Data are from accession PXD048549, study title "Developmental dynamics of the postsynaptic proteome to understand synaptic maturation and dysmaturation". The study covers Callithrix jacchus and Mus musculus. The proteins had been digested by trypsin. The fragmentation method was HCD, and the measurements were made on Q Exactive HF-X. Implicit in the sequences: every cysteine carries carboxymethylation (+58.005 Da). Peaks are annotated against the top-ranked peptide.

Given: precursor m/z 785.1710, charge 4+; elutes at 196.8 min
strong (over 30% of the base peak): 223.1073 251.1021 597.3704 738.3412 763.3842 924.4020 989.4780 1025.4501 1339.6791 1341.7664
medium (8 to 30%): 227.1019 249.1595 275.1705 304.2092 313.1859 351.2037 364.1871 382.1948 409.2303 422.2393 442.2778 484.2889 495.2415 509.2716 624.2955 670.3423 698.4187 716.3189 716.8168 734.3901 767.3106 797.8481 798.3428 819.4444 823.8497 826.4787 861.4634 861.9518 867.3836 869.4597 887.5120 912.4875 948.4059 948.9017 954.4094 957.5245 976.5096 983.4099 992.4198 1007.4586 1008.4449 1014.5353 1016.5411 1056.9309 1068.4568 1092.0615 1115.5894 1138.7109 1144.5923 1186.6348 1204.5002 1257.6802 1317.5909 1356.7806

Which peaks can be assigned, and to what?
351.2037 (internal PGPV) | 382.1948 (y7^2) | 409.2303 (y3) | 484.2889 (b4) | 495.2415 (y9^2) | 597.3704 (b5) | 670.3423 (y13^2) | 698.4187 (b6) | 734.3901 (y14^2) | 763.3842 (y7) | 819.4444 (y16^2) | 826.4787 (b7) | 912.4875 (y18^2) | 957.5245 (b8) | 976.5096 (y19^2) | 989.4780 (y9) | 1014.5353 (b9) | 1016.5411 (b20-18^2) | 1115.5894 (b10) | 1186.6348 (b11) | 1339.6791 (y13)

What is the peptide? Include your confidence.
RDVLITQMGTAQSVGLKPGPVPEPGAEPHR
Match probability: 0.99
Lower-ranked matches: none close

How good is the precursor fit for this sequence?
Error +3.1 ppm vs. calculated m/z 785.1686.

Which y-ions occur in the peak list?
y3, y7, y9, y13, y14, y16, y18 and y19.

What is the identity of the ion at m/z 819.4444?
Ion y16^2 is the peak at m/z 819.4444: the last 16 residues (GLKPGPVPEPGAEPHR), charge 2+.